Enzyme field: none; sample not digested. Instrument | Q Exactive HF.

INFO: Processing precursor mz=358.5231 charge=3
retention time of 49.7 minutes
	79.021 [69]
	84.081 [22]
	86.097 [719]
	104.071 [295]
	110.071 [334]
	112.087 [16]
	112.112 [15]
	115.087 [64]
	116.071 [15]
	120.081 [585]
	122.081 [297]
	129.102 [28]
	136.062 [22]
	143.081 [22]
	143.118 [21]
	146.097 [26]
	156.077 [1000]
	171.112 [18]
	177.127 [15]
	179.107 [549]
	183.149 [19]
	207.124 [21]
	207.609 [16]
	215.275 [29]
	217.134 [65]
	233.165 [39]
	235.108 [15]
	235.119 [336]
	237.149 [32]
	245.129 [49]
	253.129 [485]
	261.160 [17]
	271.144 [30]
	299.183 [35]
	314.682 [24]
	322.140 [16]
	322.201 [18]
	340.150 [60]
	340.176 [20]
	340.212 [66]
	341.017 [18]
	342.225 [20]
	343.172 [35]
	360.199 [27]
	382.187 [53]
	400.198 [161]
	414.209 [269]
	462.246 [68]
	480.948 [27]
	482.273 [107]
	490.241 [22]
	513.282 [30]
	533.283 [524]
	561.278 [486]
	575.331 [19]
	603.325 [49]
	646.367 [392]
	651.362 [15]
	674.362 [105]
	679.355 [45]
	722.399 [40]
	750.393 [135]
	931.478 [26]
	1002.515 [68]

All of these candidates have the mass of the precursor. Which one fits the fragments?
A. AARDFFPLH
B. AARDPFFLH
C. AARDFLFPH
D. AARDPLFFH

Choice C (AARDFLFPH). How many b and y ions does each candidate match? 9 for A, 7 for B, 12 for C and 7 for D.

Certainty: 0.99
Ions assigned: 156.08 (y1+), 253.13 (y2+), 400.20 (y3+), 513.28 (y4+), 931.48 (y7+), 1002.52 (y8+), 143.08 (b2+), 299.18 (b3+), 414.21 (b4+), 207.61 (b4++), 561.28 (b5+), 674.36 (b6+), 235.12 (y2-H2O+), 382.19 (y3-H2O+), 115.09 (a2+), 533.28 (a5+), 646.37 (a6+), 217.13 (int FP-CO), 233.17 (int FL-CO), 245.13 (int FP), 261.16 (int FL), 343.17 (int ARD), 490.24 (int ARDF), 86.10 (immonium L/I), 110.07 (immonium H), 112.09 (immonium R-NH3), 120.08 (immonium F)